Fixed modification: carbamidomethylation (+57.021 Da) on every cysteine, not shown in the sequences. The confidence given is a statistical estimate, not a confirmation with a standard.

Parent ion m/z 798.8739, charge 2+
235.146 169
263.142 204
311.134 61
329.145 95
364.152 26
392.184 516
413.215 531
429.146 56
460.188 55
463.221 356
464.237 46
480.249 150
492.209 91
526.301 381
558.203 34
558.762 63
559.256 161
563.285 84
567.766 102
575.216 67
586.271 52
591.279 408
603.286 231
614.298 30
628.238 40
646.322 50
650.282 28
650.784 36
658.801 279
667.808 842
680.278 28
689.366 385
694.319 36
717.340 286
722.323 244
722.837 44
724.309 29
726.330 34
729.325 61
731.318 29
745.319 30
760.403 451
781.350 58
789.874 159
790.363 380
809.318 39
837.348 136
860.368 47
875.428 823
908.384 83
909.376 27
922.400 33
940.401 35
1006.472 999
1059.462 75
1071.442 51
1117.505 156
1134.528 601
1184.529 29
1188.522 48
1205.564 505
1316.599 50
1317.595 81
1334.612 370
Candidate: YVEAQMDAYLHEK
ID confidence: 99%
Mods: none | Formula: C71H105N17O23S | Theoretical neutral mass: 1595.7290 Da | Mass error: +2.7 ppm | Intensity explained: 88% | Neutral mass: 1595.733 Da | Residues the ladder does not order: H11-K13
Marked peaks:
* 235.146 = a2
* 263.142 = b2
* 311.134 = EAQ-H2O internal
* 329.145 = EAQ internal
* 392.184 = b3
* 413.215 = y3
* 460.188 = EAQM internal
* 463.221 = b4
* 526.301 = y4
* 558.762 = y9-H2O 2+
* 559.256 = y9-NH3 2+
* 563.285 = a5
* 567.766 = y9 2+
* 591.279 = b5
* 603.286 = y10 2+
* 658.801 = y11-H2O 2+
* 667.808 = y11 2+
* 689.366 = y5
* 717.340 = y12 2+
* 722.323 = b6
* 760.403 = y6
* 789.874 = p-H2O 2+
* 790.363 = p-NH3 2+
* 837.348 = b7
* 875.428 = y7
* 908.384 = b8
* 1006.472 = y8
* 1071.442 = b9
* 1117.505 = y9-NH3
* 1134.528 = y9
* 1184.529 = b10
* 1205.564 = y10
* 1316.599 = y11-H2O
* 1317.595 = y11-NH3
* 1334.612 = y11

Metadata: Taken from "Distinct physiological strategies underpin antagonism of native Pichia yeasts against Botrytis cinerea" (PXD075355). Species in the dataset: Pichia kudriavzevii and Pichia kluyveri. Recorded for this sample: material: cells from culture; treatment: mono-culture. The digesting enzyme was trypsin. The mass spectrometer used for acquisition was timsTOF Pro.